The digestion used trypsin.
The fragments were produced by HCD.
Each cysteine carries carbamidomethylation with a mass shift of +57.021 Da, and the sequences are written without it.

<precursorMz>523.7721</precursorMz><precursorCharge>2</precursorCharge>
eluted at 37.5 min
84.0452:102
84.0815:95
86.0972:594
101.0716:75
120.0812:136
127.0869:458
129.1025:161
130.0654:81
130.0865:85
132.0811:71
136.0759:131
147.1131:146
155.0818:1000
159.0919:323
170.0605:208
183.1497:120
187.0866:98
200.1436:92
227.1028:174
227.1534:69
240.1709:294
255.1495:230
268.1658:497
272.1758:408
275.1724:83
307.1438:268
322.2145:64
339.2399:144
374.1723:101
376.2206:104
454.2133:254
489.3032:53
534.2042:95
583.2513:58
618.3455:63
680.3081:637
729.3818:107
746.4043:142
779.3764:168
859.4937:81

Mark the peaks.
155.0818 b2, 680.3081 y5, 86.0972 immonium L/I, 268.1658 b3, 127.0869 a2, 240.1709 a3, 307.1438 y2, 454.2133 y3, 227.1028 PE internal, 779.3764 y6, 129.1025 y1-H2O, 147.1131 y1, 120.0812 immonium F, 84.0452 immonium E-H2O, 374.1723 PEF internal, 84.0815 immonium K-NH3, 534.2042 PEFC internal, 130.0865 y1-NH3, 583.2513 y4

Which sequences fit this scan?
GPIVPEFCK
ID confidence: 99%

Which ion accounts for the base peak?
The ion b2 gives the peak at m/z 155.0818; it corresponds to the first 2 residues (GP), charge 1+.

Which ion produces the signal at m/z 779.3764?
The signal at m/z 779.3764 corresponds to y6, namely the last 6 residues (VPEFCK), charge 1+.

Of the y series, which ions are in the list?
y1, y2, y3, y4, y5 and y6.

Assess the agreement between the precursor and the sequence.
The calculated m/z equals 523.7706; accordingly, the error equals +2.9 ppm.